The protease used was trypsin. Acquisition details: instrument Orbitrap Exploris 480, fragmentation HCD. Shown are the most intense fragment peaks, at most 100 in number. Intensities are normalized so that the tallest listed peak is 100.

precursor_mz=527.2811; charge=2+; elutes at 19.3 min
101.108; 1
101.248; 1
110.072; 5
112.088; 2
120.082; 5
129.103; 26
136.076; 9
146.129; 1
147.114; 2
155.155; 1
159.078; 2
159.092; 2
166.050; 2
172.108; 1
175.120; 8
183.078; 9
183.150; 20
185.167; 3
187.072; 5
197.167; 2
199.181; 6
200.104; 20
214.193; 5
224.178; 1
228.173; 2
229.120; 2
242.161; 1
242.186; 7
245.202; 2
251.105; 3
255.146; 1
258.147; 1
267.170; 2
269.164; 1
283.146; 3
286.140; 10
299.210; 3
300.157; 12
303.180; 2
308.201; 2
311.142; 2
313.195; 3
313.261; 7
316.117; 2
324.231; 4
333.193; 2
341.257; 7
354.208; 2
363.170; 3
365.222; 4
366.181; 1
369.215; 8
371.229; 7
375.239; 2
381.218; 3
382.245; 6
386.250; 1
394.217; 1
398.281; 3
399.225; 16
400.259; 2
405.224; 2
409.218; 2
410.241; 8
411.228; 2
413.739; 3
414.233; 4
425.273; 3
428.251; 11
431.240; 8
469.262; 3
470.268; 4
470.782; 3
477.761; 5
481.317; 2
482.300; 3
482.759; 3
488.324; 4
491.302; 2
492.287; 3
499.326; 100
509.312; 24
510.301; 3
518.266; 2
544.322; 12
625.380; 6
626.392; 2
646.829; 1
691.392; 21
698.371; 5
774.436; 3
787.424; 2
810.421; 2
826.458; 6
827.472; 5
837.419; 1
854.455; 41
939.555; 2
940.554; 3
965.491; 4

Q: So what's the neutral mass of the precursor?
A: The calculation (m/z − 1.00728) × 2 returns 1052.548 Da.

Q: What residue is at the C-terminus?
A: Arginine [R].

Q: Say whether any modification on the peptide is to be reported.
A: No reportable modification.

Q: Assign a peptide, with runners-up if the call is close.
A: AQYFIQQR, 0.99

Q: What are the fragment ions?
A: Imm-R-17 at 112.088, Imm-F at 120.082, Imm-Y at 136.076, a2 at 172.108, y1 at 175.120, b2-17 at 183.078, b2 at 200.104, y2 at 303.180, b3 at 363.170, y3 at 431.240, y4 at 544.322, y5 at 691.392, y6 at 854.455, y7-17 at 965.491

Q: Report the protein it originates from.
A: Ribose-phosphate pyrophosphokinase (prs, A0A1M6CUL5, Desulfofundulus thermosubterraneus), residues 176 to 183.

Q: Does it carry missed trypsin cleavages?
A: Zero.

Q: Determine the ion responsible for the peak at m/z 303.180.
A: mz=303.180; ion=y2; description=the last 2 residues (QR), charge 1+